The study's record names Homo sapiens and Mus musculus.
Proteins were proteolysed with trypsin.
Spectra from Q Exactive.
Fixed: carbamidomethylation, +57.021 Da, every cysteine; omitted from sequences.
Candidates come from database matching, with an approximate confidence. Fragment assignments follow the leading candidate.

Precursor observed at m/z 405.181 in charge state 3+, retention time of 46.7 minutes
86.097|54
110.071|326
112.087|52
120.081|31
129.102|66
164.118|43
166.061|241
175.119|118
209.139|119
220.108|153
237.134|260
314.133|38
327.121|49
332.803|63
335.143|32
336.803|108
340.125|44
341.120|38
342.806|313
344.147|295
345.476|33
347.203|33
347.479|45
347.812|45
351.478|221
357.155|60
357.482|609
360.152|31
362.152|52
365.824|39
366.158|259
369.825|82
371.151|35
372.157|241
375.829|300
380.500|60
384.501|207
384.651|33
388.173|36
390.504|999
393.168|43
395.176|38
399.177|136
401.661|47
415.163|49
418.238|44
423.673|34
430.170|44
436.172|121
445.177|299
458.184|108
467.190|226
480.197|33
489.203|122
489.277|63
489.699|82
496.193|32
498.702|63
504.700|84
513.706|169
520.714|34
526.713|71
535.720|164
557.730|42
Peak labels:
| m/z | ion |
|---|---|
| 175.119 | y_1 |
| 347.203 | y_3 |
| 418.238 | y_4 |
| 489.277 | y_5 |
| 489.203 | y_9++ |
| 557.730 | y_10++ |
| 372.157 | y_10+++ |
| 237.134 | b_2 |
| 480.197 | y_9-H2O++ |
| 209.139 | a_2 |
| 399.177 | precursor-H2O+++ |
| 110.071 | Imm-H |
| 112.087 | Imm-R-NH3 |
| 120.081 | Imm-F |
Plausible peptides: {"VHSDFTAAATR + a calcium ion in place of two protons (+37.947 Da) (site open)": "moderate"}
Observed mass: 1212.521 Da